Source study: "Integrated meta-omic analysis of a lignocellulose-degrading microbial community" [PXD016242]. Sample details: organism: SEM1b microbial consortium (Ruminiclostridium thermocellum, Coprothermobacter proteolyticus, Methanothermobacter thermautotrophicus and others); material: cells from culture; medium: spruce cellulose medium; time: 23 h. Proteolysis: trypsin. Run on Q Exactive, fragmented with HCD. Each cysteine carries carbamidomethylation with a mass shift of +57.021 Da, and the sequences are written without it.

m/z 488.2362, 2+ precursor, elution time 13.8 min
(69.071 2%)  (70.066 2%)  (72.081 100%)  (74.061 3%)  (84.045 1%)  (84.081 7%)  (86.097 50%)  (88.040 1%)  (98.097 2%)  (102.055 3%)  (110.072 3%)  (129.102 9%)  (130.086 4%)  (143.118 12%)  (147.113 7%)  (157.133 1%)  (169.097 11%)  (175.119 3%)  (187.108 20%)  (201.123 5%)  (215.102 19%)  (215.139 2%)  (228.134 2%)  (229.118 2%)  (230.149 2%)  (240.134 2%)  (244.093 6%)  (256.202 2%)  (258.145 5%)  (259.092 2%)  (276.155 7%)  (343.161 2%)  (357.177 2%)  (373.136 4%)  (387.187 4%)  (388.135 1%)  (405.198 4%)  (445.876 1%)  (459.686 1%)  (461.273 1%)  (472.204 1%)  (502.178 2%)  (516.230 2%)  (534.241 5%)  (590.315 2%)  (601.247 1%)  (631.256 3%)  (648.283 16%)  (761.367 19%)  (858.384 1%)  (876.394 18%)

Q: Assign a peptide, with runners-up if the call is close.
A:
- VDINEEEK [almost certain, 99%]

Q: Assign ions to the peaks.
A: y1 147.113 | y2 276.155 | y3 405.198 | y4 534.241 | y5 648.283 | y6 761.367 | y7 876.394 | b2 215.102 | y1-H2O 129.102 | y1-NH3 130.086 | y2-H2O 258.145 | y3-H2O 387.187 | y4-H2O 516.230 | y5-NH3 631.256 | y7-H2O 858.384 | a2 187.108 | internal DI-CO 201.123 | internal IN 228.134 | internal DI 229.118 | internal NE 244.093 | internal EE 259.092 | internal DIN 343.161 | internal INE 357.177 | internal NEE 373.136 | internal EEE 388.135 | internal DINE 472.204 | internal NEEE 502.178 | imm(V) 72.081 | imm(E-H2O) 84.045 | imm(K-NH3) 84.081 | imm(L/I) 86.097 | imm(D) 88.040 | imm(E) 102.055

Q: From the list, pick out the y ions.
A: y1, y2, y3, y4, y5, y6 and y7.

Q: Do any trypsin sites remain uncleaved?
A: It has none.

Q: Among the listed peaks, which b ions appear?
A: b2.

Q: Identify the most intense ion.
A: The peak at m/z 72.081 comes from imm(V), that is, the immonium ion of valine.